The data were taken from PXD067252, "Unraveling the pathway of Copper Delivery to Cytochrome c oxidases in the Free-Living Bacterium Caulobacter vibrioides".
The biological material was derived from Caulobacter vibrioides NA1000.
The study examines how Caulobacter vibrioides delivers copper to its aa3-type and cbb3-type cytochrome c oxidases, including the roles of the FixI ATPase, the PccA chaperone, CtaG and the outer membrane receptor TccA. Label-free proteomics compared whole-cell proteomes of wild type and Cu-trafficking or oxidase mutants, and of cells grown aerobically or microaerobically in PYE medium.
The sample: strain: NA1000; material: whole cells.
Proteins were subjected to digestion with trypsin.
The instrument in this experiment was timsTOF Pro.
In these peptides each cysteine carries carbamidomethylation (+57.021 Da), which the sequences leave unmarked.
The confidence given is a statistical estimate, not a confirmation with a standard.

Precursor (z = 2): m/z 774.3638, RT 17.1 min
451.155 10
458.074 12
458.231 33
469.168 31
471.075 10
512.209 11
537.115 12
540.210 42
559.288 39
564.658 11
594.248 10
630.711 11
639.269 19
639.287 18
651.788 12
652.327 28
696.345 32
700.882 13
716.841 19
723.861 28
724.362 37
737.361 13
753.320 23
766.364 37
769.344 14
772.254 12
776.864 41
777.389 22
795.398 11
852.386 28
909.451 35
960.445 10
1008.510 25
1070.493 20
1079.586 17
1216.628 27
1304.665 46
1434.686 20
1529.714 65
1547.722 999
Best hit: DESHAVNVHTPEGR
Certainty: 0.99
Modifications: none | Bonds covered: 10 of 13 | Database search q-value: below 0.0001 | Species: Caulobacter vibrioides | Residues the ladder does not order: P11-R14
Peak identities:
451.155 10 b4-H2O
458.074 12 ?
458.231 33 y4
469.168 31 b4
471.075 10 ?
512.209 11 a5
537.115 12 ?
540.210 42 b5
559.288 39 y5
564.658 11 ?
594.248 10 ?
630.711 11 ?
639.269 19 b6
639.287 18 ?
651.788 12 ?
652.327 28 y12++
696.345 32 y6
700.882 13 ?
716.841 19 y13++
723.861 28 ?
724.362 37 ?
737.361 13 ?
753.320 23 b7
766.364 37 ?
769.344 14 ?
772.254 12 ?
776.864 41 ?
777.389 22 y7-H2O
795.398 11 y7
852.386 28 b8
909.451 35 y8
960.445 10 ?
1008.510 25 y9
1070.493 20 ?
1079.586 17 ?
1216.628 27 y11
1304.665 46 ?
1434.686 20 ?
1529.714 65 ?
1547.722 999 precursor